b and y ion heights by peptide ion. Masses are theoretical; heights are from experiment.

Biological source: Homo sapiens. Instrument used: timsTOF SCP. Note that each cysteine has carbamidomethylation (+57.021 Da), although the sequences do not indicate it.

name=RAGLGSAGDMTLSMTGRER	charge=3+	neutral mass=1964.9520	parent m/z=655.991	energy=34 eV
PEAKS
304.162 [15.8] [y2] / 307.174 [39.0] [b7^2] / 375.190 [54.1] [y6^2] / 393.199 [79.4] [b9^2] / 398.251 [17.1] [b4] /
418.706 [34.9] [y7^2] / 455.272 [28.8] [b5] / 475.248 [60.9] [y8^2] / 509.243 [59.6] [b11^2] / 517.284 [41.1] [y4] /
542.305 [7.5] [b6] / 565.785 [54.1] [b12^2] / 591.292 [35.6] [y10^2] / 613.342 [35.6] [b7] / 618.332 [6.2] [y5] /
670.363 [47.9] [b8] / 677.316 [58.2] [y12^2] / 749.372 [36.3] [y6] / 784.861 [53.4] [y15^2] / 785.390 [100.0] [b9] /
836.404 [30.1] [y7] / 905.433 [6.8] [y18^2] / 916.431 [24.7] [b10] / 1017.478 [44.5] [b11]

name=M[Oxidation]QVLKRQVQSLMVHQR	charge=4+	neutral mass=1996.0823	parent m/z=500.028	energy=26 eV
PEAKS
270.156 [75.8] [y4^2] / 276.101 [65.0] [b2] / 303.178 [45.0] [y2] / 335.676 [57.5] [y5^2] / 375.170 [7.5] [b3] /
440.236 [42.5] [y3] / 450.758 [60.0] [b7^2] / 500.292 [76.7] [b8^2] / 539.305 [100.0] [y4] / 549.298 [94.2] [y9^2] /
670.345 [15.8] [y5] / 729.900 [47.5] [b12^2] / 779.434 [36.7] [b13^2] / 783.429 [80.0] [y6] / 870.461 [26.7] [y7]

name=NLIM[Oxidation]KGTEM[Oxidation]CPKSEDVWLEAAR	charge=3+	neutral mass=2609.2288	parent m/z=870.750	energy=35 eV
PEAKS
228.134 [45.0] [b2] / 246.156 [91.0] [y2] / 317.193 [76.0] [y3] / 341.218 [68.0] [b3] / 373.203 [63.0] [y6^2] /
488.254 [46.0] [b4] / 525.752 [75.0] [b9^2] / 559.320 [43.0] [y5] / 616.349 [38.0] [b5] / 700.862 [62.0] [y12^2] /
718.341 [100.0] [b12^2] / 745.399 [51.0] [y6] / 844.468 [51.0] [y7] / 883.892 [58.0] [b15^2] / 959.495 [65.0] [y8] /
997.951 [52.0] [y17^2] / 1050.496 [41.0] [b9] / 1088.537 [20.0] [y9] / 1135.516 [42.0] [y19^2] / 1183.047 [57.0] [b20^2]

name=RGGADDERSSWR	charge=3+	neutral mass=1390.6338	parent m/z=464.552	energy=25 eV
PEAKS
342.188 [23.1] [b4] / 410.707 [100.0] [y6^2] / 429.197 [26.9] [b8^2] / 448.230 [66.7] [y3] / 457.215 [85.2] [b5] /
535.262 [30.6] [y4] / 572.242 [69.4] [b6] / 701.285 [8.3] [b7]

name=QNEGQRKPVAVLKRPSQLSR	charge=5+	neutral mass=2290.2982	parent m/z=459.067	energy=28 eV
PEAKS
262.151 [37.1] [y2] / 344.193 [5.2] [y6^2] / 375.235 [9.4] [y3] / 422.243 [39.0] [y7^2] / 486.291 [41.8] [y8^2] /
503.294 [31.4] [y4] / 542.833 [100.0] [y9^2] / 590.326 [24.9] [y5] / 592.367 [55.4] [y10^2] / 627.886 [44.6] [y11^2] /
687.378 [22.1] [y6] / 713.333 [16.4] [b6] / 725.946 [39.9] [y13^2]

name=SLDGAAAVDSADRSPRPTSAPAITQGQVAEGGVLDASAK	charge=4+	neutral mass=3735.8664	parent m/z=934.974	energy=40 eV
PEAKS
305.182 [61.0] [y3] / 316.150 [29.5] [b3] / 376.219 [34.7] [y4] / 491.246 [80.0] [y5] / 604.330 [44.2] [y6] /
651.338 [60.0] [y14^2] / 703.398 [24.2] [y7] / 715.368 [100.0] [y15^2] / 760.420 [54.7] [y8] / 817.441 [52.6] [y9] /
946.484 [36.8] [y10] / 963.469 [50.5] [b20^2] / 1017.521 [46.3] [y11] / 1047.514 [23.2] [b22^2] / 1104.056 [62.1] [b23^2] /
1116.589 [38.9] [y12] / 1244.648 [26.3] [y13]

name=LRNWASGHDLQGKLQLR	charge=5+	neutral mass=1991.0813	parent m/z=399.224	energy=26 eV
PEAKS
270.192 [50.0] [b2] / 288.203 [32.8] [y2] / 384.235 [100.0] [b3] / 416.262 [50.8] [y3] / 529.346 [94.2] [y4] /
570.315 [35.3] [b4] / 641.352 [46.7] [b5] / 657.441 [18.0] [y5] / 714.462 [27.9] [y6] / 842.521 [29.5] [y7] /
955.605 [30.3] [y8]

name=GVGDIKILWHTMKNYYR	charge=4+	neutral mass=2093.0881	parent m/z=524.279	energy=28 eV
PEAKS
488.239 [98.8] [y7^2] / 501.246 [66.7] [y3] / 556.769 [11.9] [y8^2] / 610.843 [60.7] [b11^2] / 615.289 [46.4] [y4] /
649.809 [52.4] [y9^2] / 706.351 [96.4] [y10^2] / 743.383 [61.9] [y5] / 762.893 [86.9] [y11^2] / 797.432 [51.2] [b14^2] /
826.940 [77.4] [y12^2] / 874.424 [100.0] [y6] / 975.472 [27.4] [y7] / 1112.531 [48.8] [y8]